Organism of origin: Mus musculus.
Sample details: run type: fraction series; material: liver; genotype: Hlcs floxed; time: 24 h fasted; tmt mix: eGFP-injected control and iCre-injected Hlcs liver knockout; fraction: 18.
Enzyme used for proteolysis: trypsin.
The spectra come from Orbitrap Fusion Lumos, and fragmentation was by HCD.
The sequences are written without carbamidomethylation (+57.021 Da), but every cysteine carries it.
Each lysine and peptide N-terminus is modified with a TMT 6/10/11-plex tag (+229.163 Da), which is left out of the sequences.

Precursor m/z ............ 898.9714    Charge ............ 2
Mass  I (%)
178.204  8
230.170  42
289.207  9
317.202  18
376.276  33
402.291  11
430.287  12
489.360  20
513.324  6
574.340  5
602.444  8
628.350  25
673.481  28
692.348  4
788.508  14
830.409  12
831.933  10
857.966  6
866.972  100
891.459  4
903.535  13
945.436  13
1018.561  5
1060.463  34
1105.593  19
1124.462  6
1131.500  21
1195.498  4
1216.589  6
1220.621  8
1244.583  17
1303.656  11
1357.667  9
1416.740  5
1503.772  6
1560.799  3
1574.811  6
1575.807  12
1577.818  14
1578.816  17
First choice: SLM(+15.99)DSDDDALLK [confident, 99%]
Modified residues: oxidation on M3 | Calculated mass: 1795.9279 Da | Matched intensity: 84% | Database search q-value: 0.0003 | Protein's organism: Mus musculus | Measured neutral mass: 1795.928 Da | Residues whose order the peaks leave open: none
Fragment matches:
cleaved tag: 230.170
a1+: 289.207
b1+: 317.202
y1+: 376.276
a2+: 402.291
b2+: 430.287
y2+: 489.360
b3-CH4SO+: 513.324
y3+: 602.444
b4-CH4SO+: 628.350
y4+: 673.481
b4+: 692.348
y5+: 788.508
b6-CH4SO+: 830.409
precursor-CH4SO++: 866.972
y6+: 903.535
b7-CH4SO+: 945.436
y7+: 1018.561
b8-CH4SO+: 1060.463
y8+: 1105.593
b8+: 1124.462
b9-CH4SO+: 1131.500
b9+: 1195.498
y9+: 1220.621
b10-CH4SO+: 1244.583
y10-CH4SO+: 1303.656
b11-CH4SO+: 1357.667
y11-CH4SO+: 1416.740